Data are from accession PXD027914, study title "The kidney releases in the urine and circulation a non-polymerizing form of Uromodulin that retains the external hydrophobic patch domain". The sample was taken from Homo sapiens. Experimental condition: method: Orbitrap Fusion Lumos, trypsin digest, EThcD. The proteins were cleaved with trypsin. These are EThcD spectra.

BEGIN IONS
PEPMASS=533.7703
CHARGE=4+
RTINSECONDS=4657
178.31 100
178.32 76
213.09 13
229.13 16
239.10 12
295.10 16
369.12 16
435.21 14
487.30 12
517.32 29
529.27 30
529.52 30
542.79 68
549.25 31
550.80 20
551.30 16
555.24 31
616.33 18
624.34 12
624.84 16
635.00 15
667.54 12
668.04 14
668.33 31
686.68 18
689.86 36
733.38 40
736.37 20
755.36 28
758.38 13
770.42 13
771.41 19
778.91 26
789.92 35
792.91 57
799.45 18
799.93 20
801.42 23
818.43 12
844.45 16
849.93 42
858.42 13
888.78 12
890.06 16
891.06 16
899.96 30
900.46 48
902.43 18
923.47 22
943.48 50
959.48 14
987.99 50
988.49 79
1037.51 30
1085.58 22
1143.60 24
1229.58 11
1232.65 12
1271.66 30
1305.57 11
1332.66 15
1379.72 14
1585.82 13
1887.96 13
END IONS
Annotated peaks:
  550.80 y9++
  624.34 y10++ +F
  551.30 y14+++
  435.21 z3 +FER
  549.25 z4 +N
  542.79 z9++
  616.33 z10++ +F
  689.86 z11++ +F
  733.38 z12++ +S
  789.92 z13++ +L
  818.43 z14++ +G
  899.96 z15++ +Y
  943.48 z16++ +S
  555.24 c5
  668.33 c6 +L
  755.36 c7 +S
  902.43 c8 +F
  792.91 c14++
  849.93 c15++ +N
  923.47 c16++ +F
  987.99 c17++ +E
  858.42 y7-NH3
  1085.58 z9+H
  1232.65 z10+H
  1379.72 z11+H
  213.09 b2-H2O
  529.27 prec-H2O++++
  529.52 prec-NH3++++
  624.84 y10++ isotope
  900.46 z15++ isotope
  988.49 c17++ isotope
Best hit: ETSYGLSFFKPRPGNFER
Probability: 99%
Modified residues: none
Molecular formula: C98H142N26O28
Precursor error: +1.6 ppm
Backbone bonds with an ion: 12 of 17
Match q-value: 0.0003
Species: Homo sapiens
Precursor neutral mass: 2131.052 Da